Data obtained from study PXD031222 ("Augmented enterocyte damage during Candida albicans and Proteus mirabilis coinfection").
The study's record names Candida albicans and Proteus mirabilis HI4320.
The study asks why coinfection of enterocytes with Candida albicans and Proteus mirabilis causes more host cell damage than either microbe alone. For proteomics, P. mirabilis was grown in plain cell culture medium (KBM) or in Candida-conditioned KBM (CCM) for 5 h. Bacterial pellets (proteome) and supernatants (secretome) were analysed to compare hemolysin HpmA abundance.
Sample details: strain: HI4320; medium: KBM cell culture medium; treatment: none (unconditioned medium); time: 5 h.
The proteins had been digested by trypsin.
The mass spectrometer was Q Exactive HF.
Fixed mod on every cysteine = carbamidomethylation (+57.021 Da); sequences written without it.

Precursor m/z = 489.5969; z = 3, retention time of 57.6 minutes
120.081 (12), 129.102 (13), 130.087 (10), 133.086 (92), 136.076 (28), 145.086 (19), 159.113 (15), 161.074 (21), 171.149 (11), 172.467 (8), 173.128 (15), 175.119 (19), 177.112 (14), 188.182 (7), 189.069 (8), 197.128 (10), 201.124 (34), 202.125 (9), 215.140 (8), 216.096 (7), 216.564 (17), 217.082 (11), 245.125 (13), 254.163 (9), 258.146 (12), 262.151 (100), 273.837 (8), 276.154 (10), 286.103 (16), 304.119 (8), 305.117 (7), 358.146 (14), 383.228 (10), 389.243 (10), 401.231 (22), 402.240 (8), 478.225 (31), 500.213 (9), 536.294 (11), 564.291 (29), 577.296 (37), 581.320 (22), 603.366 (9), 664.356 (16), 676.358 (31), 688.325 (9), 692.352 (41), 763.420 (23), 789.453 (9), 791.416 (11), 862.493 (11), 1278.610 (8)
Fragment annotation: y1 +R (175.119) | y2 +S (262.151) | y4 +TD (478.225) | y5 +V (577.296) | y6 +V (676.358) | b2 +RP (254.163) | b3 +F (401.231) | b4 +Y (564.291) | b5 +Q (692.352) | b6 +V (791.416) | y2-NH3 (245.125) | a4 (536.294) | a5 (664.356) | a6 (763.420) | VT-CO internal (173.128) | VT internal (201.124) | TD internal (217.082) | F immonium (120.081) | Y immonium (136.076) | VT internal iso1 (202.125)
Likeliest peptide: RPFYQVVVTDSR - very high, 99%
Modifications: none
Matched intensity: 53%
Protein: Small ribosomal subunit protein bS16 (rpsP, B4EUW4)
Protein positions: 14-25
Observed mass: 1465.769 Da
Order not shown by the fragments: R1-P2, T9-D10